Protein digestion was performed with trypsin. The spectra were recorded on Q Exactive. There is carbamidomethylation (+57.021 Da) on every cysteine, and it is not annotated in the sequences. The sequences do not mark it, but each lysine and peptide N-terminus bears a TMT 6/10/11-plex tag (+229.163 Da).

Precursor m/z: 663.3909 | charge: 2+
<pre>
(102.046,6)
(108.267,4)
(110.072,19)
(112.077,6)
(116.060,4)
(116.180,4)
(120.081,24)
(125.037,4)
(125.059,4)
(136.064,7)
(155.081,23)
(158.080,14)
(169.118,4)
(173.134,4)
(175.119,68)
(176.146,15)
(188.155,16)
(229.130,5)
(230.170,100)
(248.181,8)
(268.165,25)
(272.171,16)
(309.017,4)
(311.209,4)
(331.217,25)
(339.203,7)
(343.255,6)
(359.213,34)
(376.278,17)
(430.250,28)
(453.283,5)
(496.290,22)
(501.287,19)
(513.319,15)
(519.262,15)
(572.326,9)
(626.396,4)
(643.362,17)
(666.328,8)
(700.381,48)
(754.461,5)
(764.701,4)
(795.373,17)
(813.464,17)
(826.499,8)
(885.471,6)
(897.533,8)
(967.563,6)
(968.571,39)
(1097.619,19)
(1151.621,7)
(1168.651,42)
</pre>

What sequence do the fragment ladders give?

The precursor ion (m/z 663.3909, charge 2+) has a neutral mass of 1324.767 Da.

Start at 19.018 (water plus a proton) and follow the y series from the C-terminus:
y1 175.119: +156.101 = R
y ion 513.319: +338.200 = a stretch that the mass alone does not identify
y ion 626.396: +113.077 = L/I
y ion 754.461: +128.065 = a gap that may be Q, or A + G (this step gives no order)
y ion 967.563: +213.102 = a gap that may be N + V (this step gives no order)
MH+ exceeds the last y ion by 358.21, corresponding to E with the terminal +229.16

b series, read from the N-terminus, beginning at a proton (1.007):
b1 359.213: +358.206 = E with the terminal +229.16
b2 430.250: +71.037 = A
b3 501.287: +71.037 = A
b4 572.326: +71.039 = A
b5 643.362: +71.036 = A
b6 700.381: +57.019 = G
b7 813.464: +113.083 = L/I

From these steps alone: EAAAAGL[gap 338.200]R. L = Leu or Ile.

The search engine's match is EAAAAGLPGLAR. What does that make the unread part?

- PGLA: calculated 338.195, observed 338.200
Its calculated mass is 1324.767 Da, and the precursor gives 1324.767.

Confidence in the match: confident, 99%
Peaks accounted for: y1 +R 175.12; y5 513.32; y6 +L 626.40; y8 +AG 754.46; y11 +AAA 967.56; b1 +E 359.21; b2 +A 430.25; b3 +A 501.29; b4 +A 572.33; b5 +A 643.36; b6 +G 700.38; b7 +L 813.46; y2-NH3 229.13; y5-NH3 496.29; a1 331.22; int(GLP) 268.17; int(AGLP) 339.20; cleaved tag 230.17